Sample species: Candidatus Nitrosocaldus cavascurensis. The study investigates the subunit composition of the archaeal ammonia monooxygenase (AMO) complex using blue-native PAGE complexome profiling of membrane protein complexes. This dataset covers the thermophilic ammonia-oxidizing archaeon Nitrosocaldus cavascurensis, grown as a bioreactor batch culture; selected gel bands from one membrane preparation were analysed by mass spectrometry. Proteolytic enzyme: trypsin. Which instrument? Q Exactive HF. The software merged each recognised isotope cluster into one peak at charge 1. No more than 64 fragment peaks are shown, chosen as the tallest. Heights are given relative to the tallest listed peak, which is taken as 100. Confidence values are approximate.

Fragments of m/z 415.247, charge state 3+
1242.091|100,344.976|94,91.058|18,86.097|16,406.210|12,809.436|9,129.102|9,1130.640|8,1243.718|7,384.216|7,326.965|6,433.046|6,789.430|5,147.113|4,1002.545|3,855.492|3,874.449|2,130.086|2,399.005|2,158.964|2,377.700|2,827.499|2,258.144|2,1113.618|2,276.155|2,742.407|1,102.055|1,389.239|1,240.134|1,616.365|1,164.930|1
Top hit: IKKEEGGIIEK, 90%
Mods: none
Calculated monoisotopic mass: 1242.7184 Da
Explained intensity: 20%
Backbone bonds with an ion: 8 of 10
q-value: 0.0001
Source protein: Putative enzyme (NCAV_1396, A0A2K5ASE3)
Protein's organism: Candidatus Nitrosocaldus
Neutral mass: 1242.719 Da
Annotation:
86.097,L/I immonium
102.055,E immonium
129.102,y1-H2O
130.086,y1-NH3
147.113,y1
258.144,y2-H2O
276.155,y2
389.239,y3
616.365,y6
742.407,b7
827.499,a8
855.492,b8
874.449,y8
1002.545,y9
1113.618,y10-NH3
1130.640,y10
1243.718,parent